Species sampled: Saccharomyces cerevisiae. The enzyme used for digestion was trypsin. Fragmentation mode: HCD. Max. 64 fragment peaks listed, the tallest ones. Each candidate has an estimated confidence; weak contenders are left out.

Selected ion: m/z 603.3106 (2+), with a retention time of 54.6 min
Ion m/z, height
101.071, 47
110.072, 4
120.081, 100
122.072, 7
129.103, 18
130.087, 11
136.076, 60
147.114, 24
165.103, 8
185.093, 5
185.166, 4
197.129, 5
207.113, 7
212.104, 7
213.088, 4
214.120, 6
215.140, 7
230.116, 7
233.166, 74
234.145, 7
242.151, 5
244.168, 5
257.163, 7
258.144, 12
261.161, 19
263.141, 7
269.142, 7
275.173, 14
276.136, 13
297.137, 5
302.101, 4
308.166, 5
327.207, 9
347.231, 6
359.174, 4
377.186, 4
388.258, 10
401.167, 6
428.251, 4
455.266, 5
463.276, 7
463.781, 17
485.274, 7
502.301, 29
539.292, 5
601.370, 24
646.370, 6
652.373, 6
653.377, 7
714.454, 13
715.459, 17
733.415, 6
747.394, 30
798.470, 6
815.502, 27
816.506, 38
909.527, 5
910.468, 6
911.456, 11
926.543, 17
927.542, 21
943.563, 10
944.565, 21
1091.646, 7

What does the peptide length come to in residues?
A total of 11 residues.

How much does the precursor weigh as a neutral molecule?
Evaluating 2 × (m/z − 1.00728) gives 1204.607 Da.

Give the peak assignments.
147.114,y1
234.145,y2
347.231,y3
747.394,y7
910.468,y8
129.103,y1-H2O
130.087,y1-NH3
207.113,b2-H2O
197.129,a2
101.071,imm Q
136.076,imm Y

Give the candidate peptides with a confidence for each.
{"(pyro)-QLAYGEDVISK": "99%"}

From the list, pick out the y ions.
y1, y2, y3, y7 and y8.

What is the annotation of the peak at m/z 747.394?
m/z 747.394 is y7: the last 7 residues (GEDVISK), charge 1+.